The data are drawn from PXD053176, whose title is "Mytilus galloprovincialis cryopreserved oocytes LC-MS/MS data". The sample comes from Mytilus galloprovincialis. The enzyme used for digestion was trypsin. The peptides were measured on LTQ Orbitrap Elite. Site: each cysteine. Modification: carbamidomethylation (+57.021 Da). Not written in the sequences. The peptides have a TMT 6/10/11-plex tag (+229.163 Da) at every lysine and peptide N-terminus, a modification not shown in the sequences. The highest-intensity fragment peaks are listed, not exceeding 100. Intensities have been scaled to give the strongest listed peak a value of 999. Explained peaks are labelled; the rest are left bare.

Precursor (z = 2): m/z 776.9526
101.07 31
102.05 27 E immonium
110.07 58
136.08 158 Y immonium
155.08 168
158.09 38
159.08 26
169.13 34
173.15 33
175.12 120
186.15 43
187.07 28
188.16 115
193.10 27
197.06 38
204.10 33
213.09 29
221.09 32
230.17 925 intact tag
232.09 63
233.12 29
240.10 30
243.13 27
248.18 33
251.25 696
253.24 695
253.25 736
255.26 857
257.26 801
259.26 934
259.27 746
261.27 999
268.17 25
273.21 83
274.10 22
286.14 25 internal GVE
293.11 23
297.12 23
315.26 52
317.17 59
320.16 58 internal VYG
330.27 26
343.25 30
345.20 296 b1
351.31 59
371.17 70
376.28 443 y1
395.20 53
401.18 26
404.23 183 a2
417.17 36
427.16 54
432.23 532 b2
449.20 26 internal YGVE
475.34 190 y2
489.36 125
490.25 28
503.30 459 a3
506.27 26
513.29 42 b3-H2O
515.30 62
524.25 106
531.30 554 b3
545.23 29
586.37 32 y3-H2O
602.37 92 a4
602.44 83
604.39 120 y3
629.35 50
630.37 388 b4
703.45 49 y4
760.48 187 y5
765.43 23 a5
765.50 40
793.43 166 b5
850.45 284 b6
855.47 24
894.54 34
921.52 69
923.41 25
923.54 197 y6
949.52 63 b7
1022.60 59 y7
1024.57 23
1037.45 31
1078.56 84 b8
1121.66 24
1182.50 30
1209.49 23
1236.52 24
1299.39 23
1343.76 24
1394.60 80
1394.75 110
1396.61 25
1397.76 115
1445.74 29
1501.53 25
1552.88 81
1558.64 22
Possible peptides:
1) DSVVYGVEVK, probability 0.99
Matched intensity: 37%
Cleavages seen: 9 of 9
Source protein: Very long-chain fatty acid transport protein (MGAL_10B004776, A0A8B6EA75)
Position in protein: 559-568
Species: Mytilus galloprovincialis
Precursor neutral mass: 1551.891 Da
Residues whose order the peaks leave open: none